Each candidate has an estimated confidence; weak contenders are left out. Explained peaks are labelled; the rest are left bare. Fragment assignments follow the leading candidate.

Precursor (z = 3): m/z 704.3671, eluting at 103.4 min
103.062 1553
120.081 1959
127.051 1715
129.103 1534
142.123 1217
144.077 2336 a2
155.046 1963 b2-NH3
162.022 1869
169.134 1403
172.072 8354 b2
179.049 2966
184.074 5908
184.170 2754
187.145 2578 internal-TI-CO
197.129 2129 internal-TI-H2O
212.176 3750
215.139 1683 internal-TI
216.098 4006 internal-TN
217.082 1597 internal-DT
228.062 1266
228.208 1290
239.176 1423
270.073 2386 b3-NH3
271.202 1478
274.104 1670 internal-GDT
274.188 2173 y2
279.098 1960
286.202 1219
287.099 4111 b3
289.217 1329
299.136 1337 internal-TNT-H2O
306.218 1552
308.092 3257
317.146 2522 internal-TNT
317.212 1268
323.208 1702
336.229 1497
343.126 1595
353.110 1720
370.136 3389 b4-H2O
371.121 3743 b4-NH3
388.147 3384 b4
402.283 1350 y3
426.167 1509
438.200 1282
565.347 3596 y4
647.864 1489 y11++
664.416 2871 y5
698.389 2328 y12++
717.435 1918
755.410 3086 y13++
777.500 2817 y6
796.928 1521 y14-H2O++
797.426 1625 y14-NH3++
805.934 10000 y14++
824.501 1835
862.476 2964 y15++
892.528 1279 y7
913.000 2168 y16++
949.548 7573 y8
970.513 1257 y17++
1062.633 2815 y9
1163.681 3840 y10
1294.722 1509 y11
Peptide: NGDTITNTMTLGDIVYKRV
Confidence: 99%
Modified residues: none
Formula: C90H151N25O31S
Calculated mass: 2110.0729 Da
Precursor mass error: +3.1 ppm
Explained intensity: 65%
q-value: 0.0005
Protein: Fatty acid-binding protein, liver (Fabp1, P12710)
Residues: 105-123
Order taken from the database: N1-G2, R18-V19

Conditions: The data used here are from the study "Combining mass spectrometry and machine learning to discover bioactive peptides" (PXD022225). Sample source (organism): Mus musculus. Sample conditions: material: liver; strain: C57BL/KS; genotype: Lepr db/+; health: lean control; time: age 15 weeks. Was there a digestion step? No, the peptides were measured without protease treatment. Fragmentation technique: HCD.